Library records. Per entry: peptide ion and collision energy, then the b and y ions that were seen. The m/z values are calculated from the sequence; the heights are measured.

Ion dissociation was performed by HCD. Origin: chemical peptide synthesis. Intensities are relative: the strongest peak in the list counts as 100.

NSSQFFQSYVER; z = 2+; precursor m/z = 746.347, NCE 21
(175.119,9%) <y1>
(202.082,48%) <b2>
(289.114,9%) <b3>
(304.162,26%) <y2>
(403.230,22%) <y3>
(417.173,26%) <b4>
(564.241,39%) <b5>
(566.293,17%) <y4>
(602.293,17%) <y9^2>
(645.809,48%) <y10^2>
(653.325,61%) <y5>
(689.325,17%) <y11^2>
(711.310,17%) <b6>
(781.384,61%) <y6>
(839.368,13%) <b7>
(926.400,13%) <b8>
(928.452,100%) <y7>
(1075.521,100%) <y8>
(1089.464,4%) <b9>
(1188.532,9%) <b10>
(1203.579,35%) <y9>
(1290.611,35%) <y10>

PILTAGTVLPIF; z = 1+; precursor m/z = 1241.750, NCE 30
(211.144,95%) <b2>
(279.170,8%) <y2>
(324.228,100%) <b3>
(376.223,39%) <y3>
(425.276,54%) <b4>
(489.307,15%) <y4>
(496.313,41%) <b5>
(553.334,30%) <b6>
(654.382,39%) <b7>
(753.451,44%) <b8>
(866.535,25%) <b9>

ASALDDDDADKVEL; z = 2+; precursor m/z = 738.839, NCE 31
(132.102,29%) <y1>
(159.076,9%) <b2>
(230.114,100%) <b3>
(261.145,20%) <y2>
(343.198,17%) <b4>
(360.213,11%) <y3>
(458.225,11%) <b5>
(488.308,28%) <y4>
(559.236,8%) <b11^2>
(573.251,8%) <b6>
(603.335,24%) <y5>
(674.372,33%) <y6>
(789.399,15%) <y7>
(803.305,21%) <b8>
(874.342,41%) <b9>
(904.426,20%) <y8>
(989.369,19%) <b10>
(1019.453,37%) <y9>
(1117.464,28%) <b11>
(1134.480,85%) <y10>
(1216.533,44%) <b12>
(1247.564,24%) <y11>
(1345.575,9%) <b13>

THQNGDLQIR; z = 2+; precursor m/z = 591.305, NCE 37
(175.119,30%) <y1>
(239.114,100%) <b2>
(367.172,13%) <b3>
(529.346,60%) <y4>
(540.781,21%) <y9^2>
(701.394,18%) <y6>
(815.437,51%) <y7>
(943.496,87%) <y8>

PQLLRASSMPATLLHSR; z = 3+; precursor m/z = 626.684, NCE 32
(175.119,26%) <y1>
(226.119,30%) <b2>
(256.651,4%) <y4^2>
(262.151,13%) <y2>
(339.203,7%) <b3>
(363.716,16%) <y6^2>
(383.732,6%) <b7^2>
(399.210,32%) <y3>
(427.248,37%) <b8^2>
(447.761,77%) <y8^2>
(492.768,20%) <b9^2>
(512.294,51%) <y4>
(513.282,12%) <y9^2>
(541.295,11%) <b10^2>
(576.813,6%) <b11^2>
(600.314,7%) <y11^2>
(625.378,34%) <y5>
(713.883,4%) <y13^2>
(726.426,66%) <y6>
(766.457,5%) <b7>
(770.425,23%) <y14^2>
(797.463,44%) <y7>
(826.967,76%) <y15^2>
(853.489,40%) <b8>
(890.996,59%) <y16^2>
(894.516,100%) <y8>
(984.530,87%) <b9>
(1025.556,5%) <y9>
(1152.619,5%) <b11>

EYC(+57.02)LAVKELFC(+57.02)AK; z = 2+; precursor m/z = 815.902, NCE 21
(147.113,16%) <y1>
(218.150,36%) <y2>
(378.181,34%) <y3>
(453.144,69%) <b3>
(525.249,51%) <y4>
(566.228,36%) <b4>
(637.265,36%) <b5>
(638.333,49%) <y5>
(669.849,74%) <y11^2>
(736.333,71%) <b6>
(742.849,30%) <b12^2>
(751.381,61%) <y12^2>
(767.376,54%) <y6>
(895.471,100%) <y7>
(994.539,50%) <y8>
(1065.576,83%) <y9>
(1178.660,37%) <y10>
(1484.691,37%) <b12>